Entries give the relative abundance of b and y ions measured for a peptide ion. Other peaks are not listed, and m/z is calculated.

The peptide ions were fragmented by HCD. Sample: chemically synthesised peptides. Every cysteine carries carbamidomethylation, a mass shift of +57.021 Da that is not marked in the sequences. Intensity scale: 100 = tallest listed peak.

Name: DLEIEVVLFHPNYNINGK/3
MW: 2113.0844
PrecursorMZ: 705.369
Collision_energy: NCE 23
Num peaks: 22
147.113 1 y1
204.134 1 y2
229.118 44 b2
318.177 1 y3
358.161 58 b3
460.235 1 y8++
471.245 14 b4
528.765 6 y9++
600.288 7 b5
602.299 15 y10++
658.841 24 y11++
699.356 19 b6
708.367 40 y6
708.375 40 y12++
757.909 39 y13++
798.424 5 b7
822.431 100 y14++
878.973 78 y15++
911.508 1 b8
919.463 11 y8
943.494 56 y16++
1056.522 4 y9

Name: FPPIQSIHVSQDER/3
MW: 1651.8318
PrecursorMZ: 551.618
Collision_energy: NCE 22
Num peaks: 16
175.119 1 y1
245.128 16 b2
304.162 7 y2
342.181 1 b3
435.707 1 y7++
460.753 2 b8++
510.287 1 b9++
599.794 2 y10++
634.279 2 y5
656.336 2 y11++
675.346 6 b12++
704.863 100 y12++
733.348 2 y6
753.389 3 y13++
870.406 2 y7
1070.522 1 y9

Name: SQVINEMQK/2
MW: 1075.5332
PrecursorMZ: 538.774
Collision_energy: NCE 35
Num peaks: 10
147.113 32 y1
216.098 100 b2
275.171 14 y2
315.166 18 b3
406.212 21 y3
535.254 11 y4
649.297 34 y5
671.336 3 b6
762.381 50 y6
861.450 55 y7

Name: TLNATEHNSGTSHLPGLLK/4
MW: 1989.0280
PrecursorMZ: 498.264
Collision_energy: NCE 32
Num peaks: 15
147.113 22 y1
187.144 100 y3++
215.139 17 b2
260.197 7 y2
389.253 2 y7++
454.249 2 y13+++
527.355 38 y5
530.946 2 y15+++
554.625 7 y16+++
592.639 9 y17+++
640.439 6 y6
680.870 6 y13++
745.392 4 y14++
795.915 3 y15++
831.434 3 y16++

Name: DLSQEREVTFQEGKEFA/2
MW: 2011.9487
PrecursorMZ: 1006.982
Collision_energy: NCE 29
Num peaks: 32
229.118 5 b2
237.123 3 y2
316.150 1 b3
366.166 1 y3
444.209 6 b4
494.261 9 y4
529.759 2 b9++
551.282 17 y5
603.293 2 b10++
667.323 1 b11++
680.325 9 y6
720.859 1 y12++
729.353 6 b6
731.844 4 b12++
760.355 1 b13++
808.384 5 y7
824.402 4 b14++
849.410 1 y14++
858.395 6 b7
888.924 100 b15++
892.926 5 y15++
949.468 14 y16++
955.452 5 y8
957.464 27 b8
962.458 35 b16++
1056.500 6 y9
1058.511 18 b9
1155.568 2 y10
1205.580 20 b10
1333.638 16 b11
1462.681 11 b12
1519.702 4 b13